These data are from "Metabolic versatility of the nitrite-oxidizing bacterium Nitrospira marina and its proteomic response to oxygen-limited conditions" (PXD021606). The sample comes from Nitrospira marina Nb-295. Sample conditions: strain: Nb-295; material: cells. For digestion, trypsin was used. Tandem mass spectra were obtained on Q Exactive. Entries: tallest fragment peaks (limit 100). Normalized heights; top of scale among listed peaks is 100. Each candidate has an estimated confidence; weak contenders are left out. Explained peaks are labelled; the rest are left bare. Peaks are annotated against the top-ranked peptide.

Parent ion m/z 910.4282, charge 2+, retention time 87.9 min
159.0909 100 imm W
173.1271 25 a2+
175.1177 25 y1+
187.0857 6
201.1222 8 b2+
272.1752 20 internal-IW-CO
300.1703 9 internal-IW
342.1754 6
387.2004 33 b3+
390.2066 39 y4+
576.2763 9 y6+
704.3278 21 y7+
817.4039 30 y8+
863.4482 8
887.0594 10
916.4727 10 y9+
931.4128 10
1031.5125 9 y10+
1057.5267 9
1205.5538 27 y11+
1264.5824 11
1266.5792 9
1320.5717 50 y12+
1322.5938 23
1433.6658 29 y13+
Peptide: SIWIDC(+71.04)DVIQADGGTR
Assignment confidence: 0.90
PTMs: propionamide on C6 | Monoisotopic mass: 1818.8570 Da | Error: -8.3 ppm | Explained intensity: 83% | Bond coverage: 11 of 15 | Source protein: Ribonuclease PH (rph, A0A0K2GCU8) | Position in protein: 118-133 | Order not shown by the fragments: S1-I2, A11-D12, G13-T15